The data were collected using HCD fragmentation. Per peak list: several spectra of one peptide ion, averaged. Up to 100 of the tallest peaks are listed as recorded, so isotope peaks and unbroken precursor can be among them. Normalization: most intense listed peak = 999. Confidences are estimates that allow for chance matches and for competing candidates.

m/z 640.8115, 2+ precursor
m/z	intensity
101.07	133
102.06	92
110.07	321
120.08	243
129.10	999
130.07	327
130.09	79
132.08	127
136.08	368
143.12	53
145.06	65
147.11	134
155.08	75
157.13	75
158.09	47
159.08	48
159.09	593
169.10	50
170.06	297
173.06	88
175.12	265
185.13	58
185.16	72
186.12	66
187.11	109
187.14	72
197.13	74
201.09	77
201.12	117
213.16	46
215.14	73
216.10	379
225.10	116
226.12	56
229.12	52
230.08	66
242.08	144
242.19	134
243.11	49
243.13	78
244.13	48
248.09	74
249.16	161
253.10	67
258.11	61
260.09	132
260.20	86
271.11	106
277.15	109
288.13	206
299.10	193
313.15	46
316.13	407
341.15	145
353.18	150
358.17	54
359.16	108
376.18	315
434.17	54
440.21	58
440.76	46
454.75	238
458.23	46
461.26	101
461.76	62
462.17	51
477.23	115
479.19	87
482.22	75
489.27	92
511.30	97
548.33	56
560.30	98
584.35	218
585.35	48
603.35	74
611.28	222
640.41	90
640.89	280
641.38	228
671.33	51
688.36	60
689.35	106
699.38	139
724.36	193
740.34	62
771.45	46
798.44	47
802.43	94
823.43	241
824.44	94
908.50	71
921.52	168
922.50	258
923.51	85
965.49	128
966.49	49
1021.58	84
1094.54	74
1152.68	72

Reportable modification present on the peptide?
Yes, the following: deamidation on N9.

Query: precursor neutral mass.
(m/z − 1.00728) × 2 = 1279.608 Da.

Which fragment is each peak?
ion	m/z
E immonium	102.06
Y immonium	136.08
W immonium	159.09
y3-H2O	230.08
y3	248.09
a2	288.13
b2	316.13
y4-H2O	358.17
y4-NH3	359.16
y4	376.18
int YLEA	477.23
b3	479.19
y5	489.27
y6	560.30
y7-H2O	671.33
y7	689.35
y8	802.43
y9	965.49
y9 isotope	966.49
y10	1094.54

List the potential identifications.
WEYLEALKN[Deamidated]GG [99%]

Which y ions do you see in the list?
y3, y4, y5, y6, y7, y8, y9 and y10.